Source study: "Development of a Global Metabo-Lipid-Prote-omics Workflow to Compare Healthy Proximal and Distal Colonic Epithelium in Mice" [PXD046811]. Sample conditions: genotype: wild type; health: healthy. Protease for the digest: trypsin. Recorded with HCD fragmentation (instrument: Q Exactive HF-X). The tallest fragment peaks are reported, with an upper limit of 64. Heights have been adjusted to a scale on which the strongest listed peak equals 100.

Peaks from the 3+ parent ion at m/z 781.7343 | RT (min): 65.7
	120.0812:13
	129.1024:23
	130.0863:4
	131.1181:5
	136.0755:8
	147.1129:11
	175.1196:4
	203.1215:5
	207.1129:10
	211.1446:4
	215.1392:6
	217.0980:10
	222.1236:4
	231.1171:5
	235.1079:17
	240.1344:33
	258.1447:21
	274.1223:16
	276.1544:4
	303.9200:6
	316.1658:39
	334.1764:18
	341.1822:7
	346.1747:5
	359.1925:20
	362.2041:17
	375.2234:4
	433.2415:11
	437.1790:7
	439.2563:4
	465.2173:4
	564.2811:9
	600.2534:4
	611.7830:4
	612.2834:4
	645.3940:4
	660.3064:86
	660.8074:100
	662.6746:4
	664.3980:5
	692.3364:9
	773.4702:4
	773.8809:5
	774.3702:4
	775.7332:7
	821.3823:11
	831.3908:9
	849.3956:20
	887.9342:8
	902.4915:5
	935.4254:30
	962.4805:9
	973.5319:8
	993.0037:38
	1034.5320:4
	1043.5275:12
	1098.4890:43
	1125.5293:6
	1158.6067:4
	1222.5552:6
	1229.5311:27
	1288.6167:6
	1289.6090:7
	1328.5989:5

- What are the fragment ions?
  * 147.11 = y(1) +K
* 276.15 = y(2) +E
* 375.22 = y(3) +V
* 645.39 = y(6) +AAK
* 902.49 = y(8) +EQ
* 973.53 = y(9) +A
* 1158.61 = y(11) +GQ
* 773.88 = y(14)^2 +LC[Carbamidomethyl]D
* 831.39 = y(15)^2 +D
* 887.93 = y(16)^2 +I
* 993.00 = y(18)^2 +PL
* 1043.53 = y(19)^2 +T
* 258.14 = b(2) +EK
* 359.19 = b(3) +T
* 129.10 = y(1)-H2O
* 130.09 = y(1)-NH3
* 240.13 = b(2)-H2O
* 341.18 = b(3)-H2O
* 664.40 = b(6)-H2O
* 775.73 = prec-H2O^3
* 439.26 = internal PLID

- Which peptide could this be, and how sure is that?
  EKTPLIDLC[Carbamidomethyl]DGQAEQAAKVEK
Estimated probability: 0.99
Alternatives: none found
Apparently also in the isolation window: FSVMYNEQMASQK/2 at m/z 781.85, with b(2) 235.11, b(3) 334.18, y(3) 362.20, y(4) 433.24, b(4) 465.22, y(5) 564.28, y(6) 692.34, y(7) 821.38, y(8) 935.43, y(9) 1098.49, y(10) 1229.53, y(11) 1328.60